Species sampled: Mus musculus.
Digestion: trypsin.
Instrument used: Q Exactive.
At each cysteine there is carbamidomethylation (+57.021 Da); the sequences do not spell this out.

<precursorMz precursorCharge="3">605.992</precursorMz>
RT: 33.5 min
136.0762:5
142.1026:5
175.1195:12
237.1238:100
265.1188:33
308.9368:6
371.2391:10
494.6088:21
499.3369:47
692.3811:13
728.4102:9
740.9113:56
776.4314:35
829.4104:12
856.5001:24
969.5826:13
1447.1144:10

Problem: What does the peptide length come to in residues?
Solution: Length: 16 residues.

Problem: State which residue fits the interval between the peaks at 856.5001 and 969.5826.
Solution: The two peaks differ by 113.0825; this matches leucine or isoleucine (L/I), residue mass 113.0841.

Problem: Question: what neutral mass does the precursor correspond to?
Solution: 1814.954 Da [(m/z − 1.00728) × 3].

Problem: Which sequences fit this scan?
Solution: TYAPEGEVLKNDKPVR, probability 99%

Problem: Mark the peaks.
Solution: 237.12 [a_2], 740.91 [y_13++], 499.34 [y_4], 776.43 [y_14++], 265.12 [b_2], 856.50 [y_7], 969.58 [y_8], 692.38 [y_12++], 175.12 [y_1], 371.24 [y_3], 728.41 [y_6], 136.08 [Y immonium]

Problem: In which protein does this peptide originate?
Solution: Sarcoplasmic/endoplasmic reticulum calcium ATPase 1 (Atp2a1, Q8R429), residues 388 to 403.

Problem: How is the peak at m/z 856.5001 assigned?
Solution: It is y_7 at m/z 856.5001: the last 7 residues (KNDKPVR), charge 1+.